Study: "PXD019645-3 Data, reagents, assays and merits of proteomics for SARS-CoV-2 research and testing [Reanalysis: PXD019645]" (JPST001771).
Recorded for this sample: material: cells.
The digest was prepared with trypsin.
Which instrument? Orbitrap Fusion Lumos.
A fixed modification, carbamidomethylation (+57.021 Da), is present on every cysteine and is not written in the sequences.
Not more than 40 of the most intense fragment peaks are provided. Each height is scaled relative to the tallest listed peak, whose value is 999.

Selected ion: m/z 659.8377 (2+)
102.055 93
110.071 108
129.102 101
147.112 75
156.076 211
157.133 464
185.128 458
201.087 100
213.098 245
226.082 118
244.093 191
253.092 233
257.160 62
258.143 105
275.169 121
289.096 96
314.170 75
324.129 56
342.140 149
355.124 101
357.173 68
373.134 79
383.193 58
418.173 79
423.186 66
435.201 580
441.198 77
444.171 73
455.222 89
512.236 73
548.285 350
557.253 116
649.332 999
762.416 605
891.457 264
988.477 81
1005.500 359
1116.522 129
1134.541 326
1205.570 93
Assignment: LAENEITLCQK (0.99)
Mods: only the fixed ones; Elemental formula: C55H95N15O20S; Monoisotopic mass: 1317.6599 Da; Share of listed intensity explained: 82%; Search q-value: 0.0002; Order not shown by the fragments: none
Assignments: E immonium (102.055), y1-H2O (129.102), y1 (147.112), a2 (157.133), b2 (185.128), internal-AE (201.087), internal-EN-H2O (226.082), internal-EN (244.093), y2-H2O (257.160), y2-NH3 (258.143), y2 (275.169), internal-CQ (289.096), b3 (314.170), internal-ENE-H2O (355.124), internal-NEI (357.173), internal-ENE (373.134), y3-NH3 (418.173), y3 (435.201), internal-AENE (444.171), y4 (548.285), b5 (557.253), y5 (649.332), y6 (762.416), y7 (891.457), y8-NH3 (988.477), y8 (1005.500), y9-H2O (1116.522), y9 (1134.541), y10 (1205.570)